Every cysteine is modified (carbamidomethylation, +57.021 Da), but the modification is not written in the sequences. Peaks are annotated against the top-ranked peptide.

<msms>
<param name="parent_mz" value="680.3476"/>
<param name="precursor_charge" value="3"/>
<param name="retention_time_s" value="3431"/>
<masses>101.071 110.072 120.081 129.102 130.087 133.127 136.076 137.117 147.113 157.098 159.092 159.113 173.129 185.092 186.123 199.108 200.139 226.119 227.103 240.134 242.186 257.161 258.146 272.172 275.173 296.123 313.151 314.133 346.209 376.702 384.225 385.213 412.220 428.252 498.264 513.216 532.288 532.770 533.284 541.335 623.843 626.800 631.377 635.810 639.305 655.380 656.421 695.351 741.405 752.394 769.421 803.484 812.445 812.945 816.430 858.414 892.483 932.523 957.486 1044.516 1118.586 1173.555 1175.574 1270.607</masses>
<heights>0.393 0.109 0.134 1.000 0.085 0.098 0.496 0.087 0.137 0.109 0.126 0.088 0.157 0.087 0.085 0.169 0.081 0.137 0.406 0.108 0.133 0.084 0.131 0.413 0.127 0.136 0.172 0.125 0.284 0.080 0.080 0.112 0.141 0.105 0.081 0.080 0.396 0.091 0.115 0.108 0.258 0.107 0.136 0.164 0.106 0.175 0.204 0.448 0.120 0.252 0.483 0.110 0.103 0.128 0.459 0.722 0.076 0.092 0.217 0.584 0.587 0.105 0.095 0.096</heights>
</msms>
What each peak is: 147.113 = y1, 275.173 = y2, 346.209 = y3, 532.288 = y4, 695.351 = y5, 858.414 = y6, 957.486 = y7, 1044.516 = y8, 1173.555 = y9, 1270.607 = y10, 635.810 = y10 2+, 428.252 = b4, 541.335 = b5, 655.380 = b6, 769.421 = b7, 385.213 = b7 2+, 498.264 = b9 2+, 129.102 = y1-H2O, 130.087 = y1-NH3, 257.161 = y2-H2O, 258.146 = y2-NH3, 626.800 = y10-H2O 2+, 752.394 = b7-NH3, 376.702 = b7-NH3 2+, 532.770 = b10-H2O 2+, 186.123 = internal GK, 199.108 = internal PE-CO, 227.103 = internal PE, 296.123 = internal PES-H2O, 314.133 = internal PES, 513.216 = internal YYW, 101.071 = imm. Q, 136.076 = imm. Y, 159.092 = imm. W
Likeliest peptide: LGKEINNPESVYYWAQK (0.99)
Mods: none; Molecular formula: C94H139N23O28; Matched intensity: 63%; Cleavages seen: 13 of 16; Species: Homo sapiens; Measured neutral mass: 2038.021 Da; Order taken from the database: L1-E4

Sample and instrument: organism=Homo sapiens. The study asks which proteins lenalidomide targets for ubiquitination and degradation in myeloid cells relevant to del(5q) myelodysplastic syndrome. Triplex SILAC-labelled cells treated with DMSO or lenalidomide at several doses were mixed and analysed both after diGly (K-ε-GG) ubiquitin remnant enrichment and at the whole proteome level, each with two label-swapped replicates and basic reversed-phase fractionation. Sample details: extract: whole proteome; method: triplex SILAC (light/medium/heavy), basic reversed-phase fractionation, Q Exactive; silac mix: light DMSO, medium lenalidomide 1 uM, heavy lenalidomide 10 uM; fraction: 10. Enzyme used for proteolysis: trypsin. The fragmentation method was HCD.